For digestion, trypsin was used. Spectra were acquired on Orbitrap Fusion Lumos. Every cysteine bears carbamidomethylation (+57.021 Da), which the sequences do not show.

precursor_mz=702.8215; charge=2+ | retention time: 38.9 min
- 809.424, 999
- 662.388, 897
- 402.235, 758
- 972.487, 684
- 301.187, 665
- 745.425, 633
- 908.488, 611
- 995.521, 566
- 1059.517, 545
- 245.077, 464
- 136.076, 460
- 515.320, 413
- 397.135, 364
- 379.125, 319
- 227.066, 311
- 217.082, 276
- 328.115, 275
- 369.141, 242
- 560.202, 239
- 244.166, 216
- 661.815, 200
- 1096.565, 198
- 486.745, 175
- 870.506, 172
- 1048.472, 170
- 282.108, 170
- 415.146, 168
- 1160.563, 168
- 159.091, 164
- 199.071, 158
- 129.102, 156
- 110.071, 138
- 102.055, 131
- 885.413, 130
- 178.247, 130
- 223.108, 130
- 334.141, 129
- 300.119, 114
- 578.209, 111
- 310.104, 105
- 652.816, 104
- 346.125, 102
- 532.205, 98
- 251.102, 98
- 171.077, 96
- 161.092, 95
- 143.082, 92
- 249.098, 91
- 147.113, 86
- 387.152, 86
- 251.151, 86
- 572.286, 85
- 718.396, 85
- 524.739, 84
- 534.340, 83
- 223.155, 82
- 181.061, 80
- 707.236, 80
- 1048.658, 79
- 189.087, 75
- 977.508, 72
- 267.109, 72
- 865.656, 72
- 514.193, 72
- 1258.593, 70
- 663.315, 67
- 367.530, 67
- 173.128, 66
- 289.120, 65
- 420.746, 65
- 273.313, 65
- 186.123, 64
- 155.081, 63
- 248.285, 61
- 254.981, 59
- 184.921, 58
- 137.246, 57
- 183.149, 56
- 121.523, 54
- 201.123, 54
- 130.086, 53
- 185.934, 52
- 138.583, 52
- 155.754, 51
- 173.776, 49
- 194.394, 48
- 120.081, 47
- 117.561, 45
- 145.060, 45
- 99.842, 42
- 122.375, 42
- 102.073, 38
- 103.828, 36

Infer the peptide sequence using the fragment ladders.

The neutral mass is 1403.628 Da for the 2+ precursor at m/z 702.8215.

Reading from the C-terminal end, the y series starts at water plus a proton (19.018):
y1 147.113: +128.095 = K
y2 244.166: +97.053 = P
y3 301.187: +57.021 = G
y4 402.235: +101.048 = T
y5 515.320: +113.085 = L/I
y6 662.388: +147.068 = F
y7 809.424: +147.036 = M(+15.99)
y8 972.487: +163.063 = Y
y9 1059.517: +87.030 = S
y10 1160.563: +101.046 = T
Delta mass, final y ion to intact peptide (MH+): 244.07 = a gap that fits D + E, or M(+15.99) + P (order open)

b ladder, read from the N-terminal end, beginning with a proton (1.007):
b2 245.077: +244.070 = a gap that fits D + E, or M(+15.99) + P (order open)
b3 346.125: +101.048 = T

Sequence with mass gaps: (244.070 Da)TSYM[Oxidation]FLTGPK. Leu and Ile weigh the same, so both are written L.

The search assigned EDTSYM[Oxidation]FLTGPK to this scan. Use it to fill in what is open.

ED accounts for the 244.070 gap (calc. 244.070).
Whole peptide: calculated 1403.628 Da, measured 1403.628.

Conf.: 99%
Ions assigned:
ion	m/z
y1	147.11
y2	244.17
y3	301.19
y4	402.24
y5	515.32
y6	662.39
y7	809.42
y8	972.49
y8++	486.75
y9	1059.52
y10	1160.56
b2	245.08
b3	346.13
y1-H2O	129.10
y1-NH3	130.09
y7-CH4SO	745.43
y8-CH4SO	908.49
y9-CH4SO	995.52
y10-CH4SO	1096.57
b2-H2O	227.07
b3-H2O	328.12
b4-H2O	415.15
b5-H2O	578.21
a1	102.06
a2	217.08
int. GP	155.08
int. TS-CO	161.09
int. TS-H2O	171.08
int. TS	189.09
int. SY-CO	223.11
int. SY	251.10
F immonium	120.08
Y immonium	136.08